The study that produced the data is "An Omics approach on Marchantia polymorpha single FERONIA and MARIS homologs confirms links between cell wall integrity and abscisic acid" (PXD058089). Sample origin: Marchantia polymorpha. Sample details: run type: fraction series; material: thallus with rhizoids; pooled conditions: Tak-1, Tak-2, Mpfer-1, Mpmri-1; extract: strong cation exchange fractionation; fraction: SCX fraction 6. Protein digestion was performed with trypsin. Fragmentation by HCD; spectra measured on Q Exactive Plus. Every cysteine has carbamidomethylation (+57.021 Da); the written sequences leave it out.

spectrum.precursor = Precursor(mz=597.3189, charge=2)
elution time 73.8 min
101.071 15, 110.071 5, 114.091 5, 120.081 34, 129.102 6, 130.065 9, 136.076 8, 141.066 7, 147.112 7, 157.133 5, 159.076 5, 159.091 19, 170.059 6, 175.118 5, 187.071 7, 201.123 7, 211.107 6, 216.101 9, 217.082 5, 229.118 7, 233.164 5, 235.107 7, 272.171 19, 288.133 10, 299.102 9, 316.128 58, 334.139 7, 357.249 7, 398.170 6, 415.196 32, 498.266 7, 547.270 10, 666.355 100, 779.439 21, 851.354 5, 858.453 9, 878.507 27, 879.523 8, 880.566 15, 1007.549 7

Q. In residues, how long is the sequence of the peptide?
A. The peptide is 10 residues long.

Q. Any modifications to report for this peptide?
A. No, none to report.

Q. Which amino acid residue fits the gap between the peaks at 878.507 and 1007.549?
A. The step is 129.042; glutamate (E) has residue mass 129.043 and matches it.

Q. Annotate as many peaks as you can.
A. 175.12 [y1 +R] | 272.17 [y2 +P] | 498.27 [y4 +PE] | 666.36 [y6 +PA] | 779.44 [y7 +L] | 878.51 [y8 +V] | 1007.55 [y9 +E] | 316.13 [b2 +WE] | 415.20 [b3 +V] | 288.13 [a2] | 201.12 [internal EV-CO] | 211.11 [internal EV-H2O] | 229.12 [internal EV] | 159.09 [Imm-W]

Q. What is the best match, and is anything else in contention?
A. WEVLPAPEPR
ID confidence: almost certain

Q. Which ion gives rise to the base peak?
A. m/z 666.355 is identified as y6, representing the last 6 residues (PAPEPR), charge 1+.

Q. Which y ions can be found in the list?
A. y1, y2, y4, y6, y7, y8 and y9.

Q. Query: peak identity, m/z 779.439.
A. m/z 779.439 is identified as y7, representing the last 7 residues (LPAPEPR), charge 1+.

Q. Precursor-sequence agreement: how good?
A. The error is -0.7 ppm, given a calculated m/z of 597.3193.